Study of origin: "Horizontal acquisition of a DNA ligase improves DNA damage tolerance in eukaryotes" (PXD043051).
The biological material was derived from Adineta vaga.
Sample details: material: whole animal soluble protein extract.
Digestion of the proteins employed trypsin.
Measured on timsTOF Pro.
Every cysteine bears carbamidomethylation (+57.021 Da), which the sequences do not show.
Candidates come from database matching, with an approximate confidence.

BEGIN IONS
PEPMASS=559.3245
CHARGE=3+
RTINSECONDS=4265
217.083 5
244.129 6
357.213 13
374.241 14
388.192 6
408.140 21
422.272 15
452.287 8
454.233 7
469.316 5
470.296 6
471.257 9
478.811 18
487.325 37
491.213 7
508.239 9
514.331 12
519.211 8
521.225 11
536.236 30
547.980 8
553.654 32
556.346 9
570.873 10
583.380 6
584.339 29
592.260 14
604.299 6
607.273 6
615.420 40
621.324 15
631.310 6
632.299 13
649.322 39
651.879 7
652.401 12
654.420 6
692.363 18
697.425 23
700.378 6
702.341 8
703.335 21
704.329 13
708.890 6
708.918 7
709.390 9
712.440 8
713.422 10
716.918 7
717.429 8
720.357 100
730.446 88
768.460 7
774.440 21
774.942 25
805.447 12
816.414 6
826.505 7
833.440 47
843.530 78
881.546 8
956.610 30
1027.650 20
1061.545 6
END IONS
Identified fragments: y3 +NIK (374.241) | y4 +L (487.325) | y5 +K (615.420) | y6 +D (730.446) | y7 +L (843.530) | y7++ (422.272) | y8 +L (956.610) | y8++ (478.811) | y9 +A (1027.650) | y9++ (514.331) | y10++ +L (570.873) | y11++ +Y (652.401) | y12++ +E (716.918) | y13++ +D (774.440) | b2 +KD (244.129) | b4 +EY (536.236) | b5 +L (649.322) | b6 +A (720.357) | b7 +L (833.440) | b9 +LD (1061.545) | b11++ +KL (651.879) | b12++ +N (708.890) | y3-NH3 (357.213) | y4-H2O (469.316) | y4-NH3 (470.296) | y6-H2O (712.440) | y6-NH3 (713.422) | y7-NH3 (826.505) | b4-NH3 (519.211) | b5-H2O (631.310) | b5-NH3 (632.299) | b6-H2O (702.341) | b6-NH3 (703.335) | b7-NH3 (816.414) | b12-NH3++ (700.378) | a4 (508.239) | a5 (621.324) | a6 (692.363) | a7 (805.447) | parent-NH3+++ (553.654) | DEY internal (408.140) | DKLN internal (471.257) | DEYL internal (521.225) | b12++ isotope (709.390) | y13++ isotope (774.942)
Proposed peptide: KDEYLALLDKLNIK
Match confidence: 0.99
Runners-up: none
Error: -2.4 ppm
Matched intensity: 84%
Observed mass: 1674.952 Da
Residues whose order the peaks leave open: I13-K14